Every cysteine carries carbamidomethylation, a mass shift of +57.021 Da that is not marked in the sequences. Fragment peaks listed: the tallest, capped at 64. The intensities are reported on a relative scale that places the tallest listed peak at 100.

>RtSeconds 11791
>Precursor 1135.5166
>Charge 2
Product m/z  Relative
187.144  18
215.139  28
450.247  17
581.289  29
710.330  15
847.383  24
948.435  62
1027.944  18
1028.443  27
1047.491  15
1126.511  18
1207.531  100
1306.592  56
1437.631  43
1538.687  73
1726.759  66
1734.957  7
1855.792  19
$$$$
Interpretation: TLAQEGMTMVCVTHEMGFAR at M+1
P(correct): 0.90
PTMs: only the fixed ones; Molecular formula: C94H153N27O30S4; Matched intensity: 99%; Bond coverage: 13 of 19
Fragment matches: 187.144 (a2) | 215.139 (b2) | 450.247 (y4) | 581.289 (y5) | 710.330 (y6) | 847.383 (y7) | 948.435 (y8) | 1027.944 (y18 2+) | 1028.443 (y18 2+ isotope) | 1047.491 (y9) | 1126.511 (parent-NH3 2+) | 1207.531 (y10) | 1306.592 (y11) | 1437.631 (y12) | 1538.687 (y13) | 1726.759 (y15) | 1855.792 (y16)

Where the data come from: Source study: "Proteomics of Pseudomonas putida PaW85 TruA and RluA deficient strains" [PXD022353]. organism=Pseudomonas putida KT2440. Sample conditions: strain: PaW85 (KT2440 isogenic); material: whole cells; genotype: wild type; medium: M9 glucose + casamino acids; time: mid-log phase. Digestion protease: trypsin. Acquisition was done on LTQ Orbitrap XL.